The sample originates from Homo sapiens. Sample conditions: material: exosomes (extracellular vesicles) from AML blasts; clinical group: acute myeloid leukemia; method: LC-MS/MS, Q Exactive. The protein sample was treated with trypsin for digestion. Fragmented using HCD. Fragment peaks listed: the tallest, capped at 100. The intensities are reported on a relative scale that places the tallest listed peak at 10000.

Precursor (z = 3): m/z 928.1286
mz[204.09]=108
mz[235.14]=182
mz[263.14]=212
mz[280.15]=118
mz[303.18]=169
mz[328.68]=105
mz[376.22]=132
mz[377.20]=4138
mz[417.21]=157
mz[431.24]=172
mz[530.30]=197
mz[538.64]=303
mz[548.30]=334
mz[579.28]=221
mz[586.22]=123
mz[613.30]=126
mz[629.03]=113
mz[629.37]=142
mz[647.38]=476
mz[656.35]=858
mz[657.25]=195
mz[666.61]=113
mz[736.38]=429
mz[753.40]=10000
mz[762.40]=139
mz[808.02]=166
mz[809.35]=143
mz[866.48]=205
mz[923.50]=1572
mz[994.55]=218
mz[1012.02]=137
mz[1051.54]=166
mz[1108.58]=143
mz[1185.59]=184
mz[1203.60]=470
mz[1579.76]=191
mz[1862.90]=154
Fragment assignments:
- a2, 235.14
- b2, 263.14
- y4++, 280.15
- y2, 303.18
- y5++, 328.68
- b3, 376.22
- y6++, 377.20
- y3, 431.24
- b5-H2O, 530.30
- b5, 548.30
- internal PPQQQ, 579.28
- b6-H2O, 629.37
- b6, 647.38
- y5, 656.35
- y6-NH3, 736.38
- y6, 753.40
- b7, 762.40
- y7, 866.48
- y8, 923.50
- y9, 994.55
- y11, 1108.58
- b14-H2O, 1185.59
- b14, 1203.60
- y18, 1579.76
Proposed sequence: YVLTAVDGGGGGGVGEGGGGGGGAGLPPQQQR
Probability correct: 90%
Other possibilities: none
Formula: C116H184N38O42
Precursor mass error: +7.5 ppm
Explained intensity: 91%
Bond coverage: 15 of 31
Measured neutral mass: 2781.364 Da